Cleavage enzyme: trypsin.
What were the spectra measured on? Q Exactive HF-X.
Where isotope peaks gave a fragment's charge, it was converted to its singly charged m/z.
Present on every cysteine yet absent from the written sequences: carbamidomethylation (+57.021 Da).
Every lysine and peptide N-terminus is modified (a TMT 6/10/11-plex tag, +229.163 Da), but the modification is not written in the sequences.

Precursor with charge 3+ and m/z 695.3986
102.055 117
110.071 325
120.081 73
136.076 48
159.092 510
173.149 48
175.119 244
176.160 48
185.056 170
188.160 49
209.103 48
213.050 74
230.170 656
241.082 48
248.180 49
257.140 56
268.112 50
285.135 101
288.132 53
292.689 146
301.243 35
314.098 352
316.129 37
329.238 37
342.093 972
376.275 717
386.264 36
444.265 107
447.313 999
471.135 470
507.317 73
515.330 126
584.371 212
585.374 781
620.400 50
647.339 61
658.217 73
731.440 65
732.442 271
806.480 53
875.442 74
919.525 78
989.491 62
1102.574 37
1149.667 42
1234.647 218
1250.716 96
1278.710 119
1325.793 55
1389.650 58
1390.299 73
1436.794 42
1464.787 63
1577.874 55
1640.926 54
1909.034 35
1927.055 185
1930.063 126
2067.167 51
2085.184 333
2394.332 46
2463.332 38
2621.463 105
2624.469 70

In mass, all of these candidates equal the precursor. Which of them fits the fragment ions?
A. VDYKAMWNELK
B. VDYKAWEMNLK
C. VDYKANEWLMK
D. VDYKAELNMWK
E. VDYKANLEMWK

C, namely VDYKANEWLMK. Number of matched b and y ions: 5 for A, 4 for B, 11 for C, 4 for D and 5 for E.

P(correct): 99%
Annotated peaks:
| m/z | ion |
|---|---|
| 102.055 | E immonium |
| 136.076 | Y immonium |
| 159.092 | W immonium |
| 230.170 | intact tag |
| 301.243 | a1 |
| 329.238 | b1 |
| 376.275 | y1 |
| 444.265 | b2 |
| 507.317 | y2 |
| 620.400 | y3 |
| 806.480 | y4 |
| 1149.667 | b6 |
| 1250.716 | a7 |
| 1278.710 | b7 |
| 1436.794 | a8 |
| 1464.787 | b8 |
| 1577.874 | b9 |
| 1640.926 | y9 |